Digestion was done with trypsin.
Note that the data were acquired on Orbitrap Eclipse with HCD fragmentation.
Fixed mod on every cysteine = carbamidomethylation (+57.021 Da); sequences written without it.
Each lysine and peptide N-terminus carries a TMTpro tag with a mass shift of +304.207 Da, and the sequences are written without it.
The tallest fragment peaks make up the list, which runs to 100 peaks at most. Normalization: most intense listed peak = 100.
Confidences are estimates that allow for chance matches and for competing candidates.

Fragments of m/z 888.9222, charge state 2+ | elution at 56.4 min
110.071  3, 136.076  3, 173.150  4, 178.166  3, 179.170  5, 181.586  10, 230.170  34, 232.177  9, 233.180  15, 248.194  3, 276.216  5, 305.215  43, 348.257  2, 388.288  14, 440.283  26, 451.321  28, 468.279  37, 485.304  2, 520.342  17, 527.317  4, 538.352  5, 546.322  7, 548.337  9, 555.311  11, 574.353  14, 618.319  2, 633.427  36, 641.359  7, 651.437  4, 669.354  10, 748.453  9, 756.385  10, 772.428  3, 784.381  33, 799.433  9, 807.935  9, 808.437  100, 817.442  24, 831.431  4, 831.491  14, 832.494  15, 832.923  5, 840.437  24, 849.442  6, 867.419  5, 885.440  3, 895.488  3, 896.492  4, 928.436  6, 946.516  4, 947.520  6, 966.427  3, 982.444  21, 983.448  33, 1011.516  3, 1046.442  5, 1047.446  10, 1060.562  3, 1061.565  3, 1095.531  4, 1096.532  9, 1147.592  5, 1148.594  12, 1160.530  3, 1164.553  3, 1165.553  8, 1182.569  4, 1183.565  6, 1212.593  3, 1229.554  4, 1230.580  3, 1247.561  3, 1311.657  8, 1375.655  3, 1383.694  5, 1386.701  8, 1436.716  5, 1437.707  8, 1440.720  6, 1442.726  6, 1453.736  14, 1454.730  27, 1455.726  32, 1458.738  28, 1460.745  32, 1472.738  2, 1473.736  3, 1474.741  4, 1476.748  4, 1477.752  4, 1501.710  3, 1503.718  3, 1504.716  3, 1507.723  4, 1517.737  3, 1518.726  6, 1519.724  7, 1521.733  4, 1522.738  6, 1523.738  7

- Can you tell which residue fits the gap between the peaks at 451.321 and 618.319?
  It works out to 166.998, which fits serine (S) with phosphorylation (residue mass 166.998).

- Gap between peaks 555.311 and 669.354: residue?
  The residue mass of asparagine (N) is 114.043, which matches the gap of 114.043.

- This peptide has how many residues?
  Length: 9 residues.

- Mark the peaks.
  451.321: y1+ +K
618.319: y2+ +S(ph)
468.279: b1+ +Y
555.311: b2+ +S
669.354: b3+ +N
784.381: b4+ +D
1046.442: b6+ +M(ox)D
520.342: y2-H3PO4+
633.427: y3-H3PO4+
748.453: y4-H3PO4+
895.488: y5-H3PO4+
867.419: b5-CH4SO+
982.444: b6-CH4SO+
1095.531: b7-CH4SO+
440.283: a1+
527.317: a2+
641.359: a3+
756.385: a4+
136.076: imm. Y
305.215: intact tag

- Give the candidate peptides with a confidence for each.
  YSNDM(ox)DLS(ph)K (99%)

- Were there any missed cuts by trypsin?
  Count: 0.

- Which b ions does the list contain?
  b1, b2, b3, b4 and b6.

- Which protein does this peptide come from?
  Dynamin-like protein, putative (PF3D7_1218500, Q8I5M3), residues 461 to 469.